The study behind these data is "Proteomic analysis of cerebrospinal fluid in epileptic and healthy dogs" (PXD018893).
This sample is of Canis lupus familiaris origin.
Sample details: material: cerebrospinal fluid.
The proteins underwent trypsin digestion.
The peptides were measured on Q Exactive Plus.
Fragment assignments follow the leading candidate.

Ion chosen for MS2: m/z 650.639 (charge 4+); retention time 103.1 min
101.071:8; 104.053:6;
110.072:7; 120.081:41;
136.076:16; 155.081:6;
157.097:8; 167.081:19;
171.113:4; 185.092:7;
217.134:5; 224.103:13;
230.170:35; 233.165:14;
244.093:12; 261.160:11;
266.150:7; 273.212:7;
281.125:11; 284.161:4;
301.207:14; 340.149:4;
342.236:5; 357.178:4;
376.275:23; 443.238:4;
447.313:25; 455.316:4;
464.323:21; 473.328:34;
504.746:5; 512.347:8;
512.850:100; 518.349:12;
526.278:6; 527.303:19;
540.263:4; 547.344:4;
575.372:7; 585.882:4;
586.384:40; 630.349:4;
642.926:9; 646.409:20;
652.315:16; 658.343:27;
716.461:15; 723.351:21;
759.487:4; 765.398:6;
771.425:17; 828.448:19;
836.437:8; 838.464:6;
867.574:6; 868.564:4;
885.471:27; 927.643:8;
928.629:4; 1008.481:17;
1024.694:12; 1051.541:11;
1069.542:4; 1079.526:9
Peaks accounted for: y5++ at 512.85 | F immonium at 120.08 | y6++ at 586.38 | cleaved tag at 230.17 | y2+ at 473.33 | b4+ at 658.34 | b7+ at 885.47 | y1+ at 376.28 | y4++ at 464.32 | int. PS-H2O at 167.08 | b3+ at 527.30 | b6+ at 828.45 | b5+ at 771.43 | y8++ at 716.46 | b1+ at 301.21 | int. FI-CO at 233.17 | y5+ at 1024.69 | int. FI at 261.16 | b9-H2O+ at 1051.54 | y7++ at 642.93 | y4+ at 927.64 | int. PS-CO at 157.10 | int. PS at 185.09 | int. PSV-H2O at 266.15 | a1+ at 273.21 | M immonium at 104.05 | int. GP at 155.08 | y5+++ at 342.24 | int. PSV at 284.16 | int. LG at 171.11 | a4+ at 630.35 | y2-H2O+ at 455.32
Best candidate: [TMT6plex]-APEMLGGPSVFIFPPK[TMT6plex]PK[TMT6plex]
Certainty: 0.99
Other candidates: none
Molecular formula: C116[13C]12H202N23[15N]3O28S; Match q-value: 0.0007; Specificity: one end was not made by the enzyme; Order not shown by the fragments: P2-E3, P8-V10, P15-K16